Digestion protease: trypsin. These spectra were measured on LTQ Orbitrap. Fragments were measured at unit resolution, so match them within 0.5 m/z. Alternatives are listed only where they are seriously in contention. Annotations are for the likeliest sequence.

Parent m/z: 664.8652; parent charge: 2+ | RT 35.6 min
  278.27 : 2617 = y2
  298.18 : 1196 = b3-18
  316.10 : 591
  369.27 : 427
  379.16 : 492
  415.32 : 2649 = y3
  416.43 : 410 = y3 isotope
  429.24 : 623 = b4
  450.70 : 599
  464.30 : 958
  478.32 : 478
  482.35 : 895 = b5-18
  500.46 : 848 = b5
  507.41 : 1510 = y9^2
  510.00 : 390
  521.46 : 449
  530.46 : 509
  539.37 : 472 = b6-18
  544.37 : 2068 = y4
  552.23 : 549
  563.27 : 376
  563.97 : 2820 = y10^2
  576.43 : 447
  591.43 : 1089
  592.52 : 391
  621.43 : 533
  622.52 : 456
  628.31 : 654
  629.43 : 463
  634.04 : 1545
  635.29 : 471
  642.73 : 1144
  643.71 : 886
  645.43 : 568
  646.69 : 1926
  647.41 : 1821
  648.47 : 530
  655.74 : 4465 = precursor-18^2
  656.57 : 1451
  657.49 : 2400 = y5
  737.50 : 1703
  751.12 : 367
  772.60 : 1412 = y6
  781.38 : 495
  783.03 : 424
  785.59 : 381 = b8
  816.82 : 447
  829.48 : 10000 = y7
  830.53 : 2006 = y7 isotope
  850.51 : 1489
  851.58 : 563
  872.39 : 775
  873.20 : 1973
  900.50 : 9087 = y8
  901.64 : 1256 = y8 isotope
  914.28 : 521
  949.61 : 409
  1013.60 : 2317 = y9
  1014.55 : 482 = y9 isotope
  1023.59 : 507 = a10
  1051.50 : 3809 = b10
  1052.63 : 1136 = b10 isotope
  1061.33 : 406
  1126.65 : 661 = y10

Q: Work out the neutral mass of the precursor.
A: (m/z − 1.00728) × 2 = 1327.716 Da.

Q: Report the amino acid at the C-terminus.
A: It is arginine (R).

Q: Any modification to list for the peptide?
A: Yes, it is modified: a heavy SILAC label on R12.

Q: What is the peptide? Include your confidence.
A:
1. TTLLAGDIEHPR[+6.0201] (very high)

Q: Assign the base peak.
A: The peak at m/z 829.48 comes from y7, that is, the last 7 residues (GDIEHPR), charge 1+.

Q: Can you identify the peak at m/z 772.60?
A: Peak m/z 772.60 -> y6: the last 6 residues (DIEHPR), charge 1+.

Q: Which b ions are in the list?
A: b4, b5, b8 and b10.

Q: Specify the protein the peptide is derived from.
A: Prolow-density lipoprotein receptor-related protein 1 (Lrp1, Q91ZX7), residues 1380 to 1391.